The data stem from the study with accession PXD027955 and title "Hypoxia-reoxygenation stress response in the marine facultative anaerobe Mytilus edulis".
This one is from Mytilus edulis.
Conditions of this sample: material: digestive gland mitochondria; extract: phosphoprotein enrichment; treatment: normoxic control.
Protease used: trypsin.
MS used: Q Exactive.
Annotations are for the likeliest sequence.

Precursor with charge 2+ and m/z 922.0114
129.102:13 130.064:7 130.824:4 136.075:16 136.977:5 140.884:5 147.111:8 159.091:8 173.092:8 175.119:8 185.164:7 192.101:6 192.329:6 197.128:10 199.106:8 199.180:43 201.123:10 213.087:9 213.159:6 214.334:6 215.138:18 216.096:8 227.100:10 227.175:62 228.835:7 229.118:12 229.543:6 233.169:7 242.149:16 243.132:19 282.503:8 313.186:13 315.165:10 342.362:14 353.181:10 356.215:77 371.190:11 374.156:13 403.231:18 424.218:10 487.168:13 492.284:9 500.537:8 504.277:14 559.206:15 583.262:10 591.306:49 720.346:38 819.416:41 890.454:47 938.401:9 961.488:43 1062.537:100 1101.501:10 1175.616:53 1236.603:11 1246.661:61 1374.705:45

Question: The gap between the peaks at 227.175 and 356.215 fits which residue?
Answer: The gap equals 129.040 and corresponds to glutamate (E), which has a residue mass of 129.043.

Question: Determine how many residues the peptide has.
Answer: 18 amino acid residues.

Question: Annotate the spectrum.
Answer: y1 +K at 147.11; y4 +GQA at 403.23; y5 +T at 504.28; y6 +S at 591.31; y7 +E at 720.35; y8 +V at 819.42; y9 +A at 890.45; y10 +A at 961.49; y11 +T at 1062.54; y12 +I at 1175.62; y13 +A at 1246.66; y14 +Q at 1374.71; b2 +LL at 227.18; b3 +E at 356.22; y1-H2O at 129.10; y2-NH3 at 201.12; a2 at 199.18; int(TA) at 173.09; int(IT-H2O) at 197.13; int(IT) at 215.14; int(VE) at 229.12; int(LQ) at 242.15; int(LE) at 243.13; int(LQA) at 313.19; int(ELQ-H2O) at 353.18; int(ELQ) at 371.19

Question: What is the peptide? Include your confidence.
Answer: LLELQAITAAVESTGQAK (99%)

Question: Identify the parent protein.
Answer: Major vault protein (MEDL_12087, A0A8S3QQT6), residues 1416 to 1433.

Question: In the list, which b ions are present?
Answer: b2 and b3.

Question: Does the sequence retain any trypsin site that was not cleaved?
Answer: None present.